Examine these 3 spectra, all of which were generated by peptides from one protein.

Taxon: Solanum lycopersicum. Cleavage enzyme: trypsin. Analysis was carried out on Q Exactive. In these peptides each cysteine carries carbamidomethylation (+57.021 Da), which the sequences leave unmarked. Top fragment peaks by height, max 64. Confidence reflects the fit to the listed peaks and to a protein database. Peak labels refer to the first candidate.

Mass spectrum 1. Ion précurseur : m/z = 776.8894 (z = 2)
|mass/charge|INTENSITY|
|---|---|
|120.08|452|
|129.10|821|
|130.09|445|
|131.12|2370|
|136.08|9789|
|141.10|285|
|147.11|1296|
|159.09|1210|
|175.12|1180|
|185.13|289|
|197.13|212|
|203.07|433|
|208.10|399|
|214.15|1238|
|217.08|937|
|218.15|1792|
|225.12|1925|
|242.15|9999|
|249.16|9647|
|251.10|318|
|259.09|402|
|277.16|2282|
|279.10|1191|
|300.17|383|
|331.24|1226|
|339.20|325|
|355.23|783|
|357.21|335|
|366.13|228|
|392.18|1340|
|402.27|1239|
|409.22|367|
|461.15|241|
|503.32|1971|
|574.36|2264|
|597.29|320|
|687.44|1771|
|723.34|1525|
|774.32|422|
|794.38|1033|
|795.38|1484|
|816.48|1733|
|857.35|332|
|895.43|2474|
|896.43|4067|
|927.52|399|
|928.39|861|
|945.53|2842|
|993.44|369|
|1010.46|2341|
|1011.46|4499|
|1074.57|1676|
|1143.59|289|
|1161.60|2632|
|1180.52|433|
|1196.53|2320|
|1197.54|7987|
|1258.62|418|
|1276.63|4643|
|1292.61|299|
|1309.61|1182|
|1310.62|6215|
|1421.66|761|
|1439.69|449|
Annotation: 129.10 y(1)-H2O, 130.09 y(1)-NH3, 136.08 Y immonium, 147.11 y(1), 185.13 int LA, 203.07 int DS, 217.08 int SE, 218.15 y(2), 249.16 a(2), 251.10 int YD-CO, 259.09 int EE, 277.16 b(2), 279.10 int YD, 331.24 y(3), 357.21 int LATA, 366.13 int YDS, 392.18 b(3), 402.27 y(4), 461.15 int DSEE, 503.32 y(5), 574.36 y(6), 687.44 y(7), 816.48 y(8), 927.52 y(9)-H2O, 945.53 y(9), 1074.57 y(10), 1143.59 y(11)-H2O, 1161.60 y(11), 1258.62 y(12)-H2O, 1276.63 y(12), 1439.69 y(13)
Putative IDs:
1. LYDSEEELATALAK	0.99

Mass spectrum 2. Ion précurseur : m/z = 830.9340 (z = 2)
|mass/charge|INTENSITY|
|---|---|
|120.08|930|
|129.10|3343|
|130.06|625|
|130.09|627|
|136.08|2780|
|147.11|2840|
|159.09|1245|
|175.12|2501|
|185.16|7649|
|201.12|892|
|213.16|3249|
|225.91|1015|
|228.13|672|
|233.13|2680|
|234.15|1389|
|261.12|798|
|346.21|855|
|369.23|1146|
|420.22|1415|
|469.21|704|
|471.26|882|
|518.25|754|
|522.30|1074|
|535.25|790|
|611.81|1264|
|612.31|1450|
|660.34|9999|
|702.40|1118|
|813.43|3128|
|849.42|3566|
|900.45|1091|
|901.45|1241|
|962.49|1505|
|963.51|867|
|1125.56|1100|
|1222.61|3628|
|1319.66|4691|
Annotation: 129.10 y(1)-H2O, 130.09 y(1)-NH3, 136.08 Y immonium, 147.11 y(1), 159.09 W immonium, 185.16 a(2), 201.12 int SI, 213.16 b(2), 228.13 int IN, 233.13 int PY-CO, 234.15 y(2), 261.12 int PY, 420.22 y(3), 471.26 int PPYI, 535.25 y(4), 611.81 y(10)^2, 612.31 y(10)^2 M+1, 660.34 y(11)^2, 849.42 y(7), 962.49 y(8), 1125.56 y(9), 1222.61 y(10), 1319.66 y(11)
Putative IDs:
1. LVEPPYINSIDWSK	0.99

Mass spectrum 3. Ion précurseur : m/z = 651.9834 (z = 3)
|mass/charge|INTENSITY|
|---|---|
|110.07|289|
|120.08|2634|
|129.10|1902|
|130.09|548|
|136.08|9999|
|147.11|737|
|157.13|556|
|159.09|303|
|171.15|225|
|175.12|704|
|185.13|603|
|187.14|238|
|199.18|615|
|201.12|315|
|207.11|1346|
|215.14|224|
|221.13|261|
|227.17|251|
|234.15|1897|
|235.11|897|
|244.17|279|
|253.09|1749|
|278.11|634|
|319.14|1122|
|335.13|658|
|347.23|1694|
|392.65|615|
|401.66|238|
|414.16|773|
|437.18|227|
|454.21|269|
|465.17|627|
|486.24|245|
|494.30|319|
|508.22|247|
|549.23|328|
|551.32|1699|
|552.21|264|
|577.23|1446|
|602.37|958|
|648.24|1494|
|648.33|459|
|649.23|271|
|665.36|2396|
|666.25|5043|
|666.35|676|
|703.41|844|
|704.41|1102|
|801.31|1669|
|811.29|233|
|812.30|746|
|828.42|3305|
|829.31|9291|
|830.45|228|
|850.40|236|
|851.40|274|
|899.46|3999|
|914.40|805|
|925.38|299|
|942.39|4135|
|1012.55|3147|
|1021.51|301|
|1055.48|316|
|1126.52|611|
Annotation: 110.07 H immonium, 120.08 F immonium, 129.10 y(1)-H2O, 130.09 y(1)-NH3, 136.08 Y immonium, 147.11 y(1), 157.13 int LA-CO, 185.13 int LA, 199.18 int LL-CO, 201.12 int LS, 207.11 int AY-CO, 227.17 int LL, 234.15 y(2), 235.11 int AY, 253.09 b(2), 278.11 int NY, 319.14 int NGF, 335.13 int YNG, 347.23 y(3), 414.16 int PDSN, 437.18 a(4), 465.17 b(4), 494.30 y(4), 551.32 y(5), 552.21 b(5), 577.23 int PDSNY, 648.24 b(6)-H2O, 648.33 y(6)-NH3, 665.36 y(6), 666.25 b(6), 801.31 a(7), 828.42 y(7), 829.31 b(7), 899.46 y(8), 914.40 a(8), 925.38 b(8)-NH3, 942.39 b(8), 1012.55 y(9), 1055.48 b(9), 1126.52 b(10)
Putative IDs:
1. DHPDSNYLLAYNGFLSK	0.99

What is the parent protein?
6-phosphogluconolactonase (A0A3Q7FMP2).

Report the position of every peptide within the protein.
LYDSEEELATALAK (76-89), LVEPPYINSIDWSK (121-134), DHPDSNYLLAYNGFLSK (148-164).

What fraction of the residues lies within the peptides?
Covered: 45 of 838 residues = 5%.